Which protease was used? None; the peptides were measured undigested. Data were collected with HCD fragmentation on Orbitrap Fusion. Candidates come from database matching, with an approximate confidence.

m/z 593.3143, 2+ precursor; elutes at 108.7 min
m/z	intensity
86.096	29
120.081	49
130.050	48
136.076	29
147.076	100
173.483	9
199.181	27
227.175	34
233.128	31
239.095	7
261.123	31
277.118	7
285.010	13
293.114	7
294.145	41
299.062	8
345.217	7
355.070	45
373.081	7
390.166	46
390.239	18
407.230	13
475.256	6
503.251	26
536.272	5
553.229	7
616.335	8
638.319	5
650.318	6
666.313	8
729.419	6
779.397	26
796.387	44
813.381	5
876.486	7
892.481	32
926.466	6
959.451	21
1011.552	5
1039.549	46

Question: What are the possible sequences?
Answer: ILYPYELFQ (0.99)

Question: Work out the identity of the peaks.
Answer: 147.076 [y1], 120.081 [immonium F], 130.050 [y1-NH3], 390.166 [int(PYE)], 1039.549 [b8], 796.387 [y6], 294.145 [y2], 227.175 [b2], 892.481 [b7], 233.128 [int(YP-CO)], 261.123 [int(YP)], 136.076 [immonium Y], 86.096 [immonium L/I], 199.181 [a2], 779.397 [b6], 503.251 [int(PYEL)], 959.451 [y7], 390.239 [b3], 407.230 [y3], 277.118 [y2-NH3], 293.114 [int(YE)], 553.229 [int(YPYE)], 650.318 [int(PYELF)], 536.272 [y4], 1011.552 [a8]

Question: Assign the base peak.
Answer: mz=147.076; ion=y1; description=the last residue (Q), charge 1+

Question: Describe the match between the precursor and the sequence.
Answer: Referenced to the computed m/z of 593.3132, the error is +1.9 ppm.

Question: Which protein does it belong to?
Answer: Lysine-specific demethylase 5A (KDM5A, P29375), residues 165 to 173.

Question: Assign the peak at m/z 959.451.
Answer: What appears at m/z 959.451 is y7, namely the last 7 residues (YPYELFQ), charge 1+.